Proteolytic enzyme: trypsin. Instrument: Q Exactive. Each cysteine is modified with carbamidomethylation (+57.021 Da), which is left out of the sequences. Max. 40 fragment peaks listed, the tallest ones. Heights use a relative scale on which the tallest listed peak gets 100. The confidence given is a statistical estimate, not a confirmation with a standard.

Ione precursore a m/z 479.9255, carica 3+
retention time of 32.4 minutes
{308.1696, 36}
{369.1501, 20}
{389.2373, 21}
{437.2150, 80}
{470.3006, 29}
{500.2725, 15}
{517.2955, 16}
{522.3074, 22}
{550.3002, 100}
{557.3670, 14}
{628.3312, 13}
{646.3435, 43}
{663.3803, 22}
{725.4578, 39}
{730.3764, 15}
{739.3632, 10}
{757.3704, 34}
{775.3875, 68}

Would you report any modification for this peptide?
None to report.

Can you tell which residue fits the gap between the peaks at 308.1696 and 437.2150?
Spacing 129.0454 -> glutamate (E), residue mass 129.0426.

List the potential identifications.
AHVELLEEQLEK
How sure: 99%

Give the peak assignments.
308.17 → b3
389.24 → y3
437.22 → b4
500.27 → y4-NH3
517.30 → y4
550.30 → b5
628.33 → y5-H2O
646.34 → y5
663.38 → b6
757.37 → y6-H2O
775.39 → y6

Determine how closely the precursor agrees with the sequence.
Expected m/z 479.9243; deviation +2.5 ppm.